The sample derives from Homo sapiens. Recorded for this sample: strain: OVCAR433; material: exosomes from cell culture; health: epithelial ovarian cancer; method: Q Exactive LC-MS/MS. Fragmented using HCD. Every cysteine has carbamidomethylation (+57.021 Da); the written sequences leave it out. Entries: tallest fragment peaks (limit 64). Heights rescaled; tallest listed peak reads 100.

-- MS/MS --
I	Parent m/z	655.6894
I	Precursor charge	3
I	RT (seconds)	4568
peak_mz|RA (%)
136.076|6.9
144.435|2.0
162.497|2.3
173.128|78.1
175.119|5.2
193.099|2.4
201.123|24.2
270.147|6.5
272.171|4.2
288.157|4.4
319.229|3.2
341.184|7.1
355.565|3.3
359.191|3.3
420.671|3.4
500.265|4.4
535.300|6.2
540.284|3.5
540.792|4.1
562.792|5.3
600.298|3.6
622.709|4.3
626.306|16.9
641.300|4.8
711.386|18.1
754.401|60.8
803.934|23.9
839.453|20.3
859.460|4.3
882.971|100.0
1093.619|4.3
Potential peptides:
1. SISAVSLEVAQPGPSNRPR (0.90)
Chemical formula: C83H141N27O28; Calculated mass: 1964.0439 Da; Precursor error: +1.2 ppm; From protein: Basement membrane-specific heparan sulfate proteoglycan core protein (HSPG2, P98160); Residues: 1505-1523; Protein's organism: Homo sapiens; Neutral mass: 1964.046 Da; Stretches of unproven order: S1-I2, S6-V9, A10-R17
Interpreted peaks: 175.119 y1, 272.171 y2, 540.284 y10++, 754.401 y14++, 803.934 y15++, 839.453 y16++, 882.971 y17++, 201.123 b2, 288.157 b3, 359.191 b4, 270.147 b3-H2O, 341.184 b4-H2O, 173.128 a2